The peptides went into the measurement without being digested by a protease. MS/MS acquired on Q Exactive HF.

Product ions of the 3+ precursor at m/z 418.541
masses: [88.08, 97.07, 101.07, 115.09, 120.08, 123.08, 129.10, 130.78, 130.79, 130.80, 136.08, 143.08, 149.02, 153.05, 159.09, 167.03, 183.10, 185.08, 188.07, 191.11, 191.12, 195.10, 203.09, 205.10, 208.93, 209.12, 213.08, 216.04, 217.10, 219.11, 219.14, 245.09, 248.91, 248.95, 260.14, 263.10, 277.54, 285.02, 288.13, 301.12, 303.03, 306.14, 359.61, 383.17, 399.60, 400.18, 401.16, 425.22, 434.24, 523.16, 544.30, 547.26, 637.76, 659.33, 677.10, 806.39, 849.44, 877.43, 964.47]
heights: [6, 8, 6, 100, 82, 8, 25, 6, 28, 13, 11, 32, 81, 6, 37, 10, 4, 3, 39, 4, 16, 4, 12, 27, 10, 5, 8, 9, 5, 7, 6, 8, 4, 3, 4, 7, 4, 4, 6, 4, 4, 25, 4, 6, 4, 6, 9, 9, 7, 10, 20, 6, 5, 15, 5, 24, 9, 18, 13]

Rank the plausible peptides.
{"AAFDQRMKTW": "confident, 99%"}

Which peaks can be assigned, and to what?
y1 at 205.10, y2 at 306.14, y3 at 434.24, y6 at 849.44, y6^2 at 425.22, y7 at 964.47, b2 at 143.08, y2-H2O at 288.13, a2 at 115.09, int(AF-CO) at 191.12, int(AF) at 219.11, int(MK) at 260.14, int(FD) at 263.10, int(QRMK) at 544.30, int(FDQR) at 547.26, imm Q at 101.07, imm F at 120.08, imm W at 159.09